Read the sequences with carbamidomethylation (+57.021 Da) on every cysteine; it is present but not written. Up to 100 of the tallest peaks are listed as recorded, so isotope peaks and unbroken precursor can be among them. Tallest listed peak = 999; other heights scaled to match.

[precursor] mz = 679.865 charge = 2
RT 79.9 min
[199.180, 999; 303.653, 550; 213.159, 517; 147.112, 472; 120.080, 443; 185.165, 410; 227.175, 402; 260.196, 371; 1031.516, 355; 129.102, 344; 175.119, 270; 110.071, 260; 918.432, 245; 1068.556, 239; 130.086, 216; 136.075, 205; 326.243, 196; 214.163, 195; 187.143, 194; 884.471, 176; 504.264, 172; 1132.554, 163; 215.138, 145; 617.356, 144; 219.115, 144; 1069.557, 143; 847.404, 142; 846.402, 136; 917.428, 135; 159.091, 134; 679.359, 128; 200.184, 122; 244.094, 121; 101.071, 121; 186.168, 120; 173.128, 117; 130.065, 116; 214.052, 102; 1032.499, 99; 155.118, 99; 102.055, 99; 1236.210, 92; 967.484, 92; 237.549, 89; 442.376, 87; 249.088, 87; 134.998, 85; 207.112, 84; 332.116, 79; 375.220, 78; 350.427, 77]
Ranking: {"ILTM[Oxidation]D[Dehydrated]GLIEDIK": "85%"}
Mods: oxidation on M4 and dehydration on D5
Molecular formula: C60H103N13O20S
Intensity explained: 42%
Bonds covered: 8 of 11
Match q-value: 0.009
Source protein: Small ribosomal subunit protein bS21m (MRPS21, P82921)
Location: 29-40
Organism: Homo sapiens
Stretches of unproven order: D5-L7
Interpreted peaks:
E immonium 102.055
y1-H2O 129.102
y1-NH3 130.086
y1 147.112
a2 199.180
a2 iso1 200.184
b2 227.175
y2 260.196
y3 375.220
y4 504.264
y5 617.356
y8 884.471
y9 1031.516
y10-CH4SO 1068.556
y10-CH4SO iso1 1069.557
y10 1132.554

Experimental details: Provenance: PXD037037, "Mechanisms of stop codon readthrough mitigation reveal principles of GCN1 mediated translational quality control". Organisms in this study: Caenorhabditis elegans and Homo sapiens. Proteins were proteolysed with trypsin. Tandem mass spectra were obtained on Q Exactive HF by means of HCD fragmentation.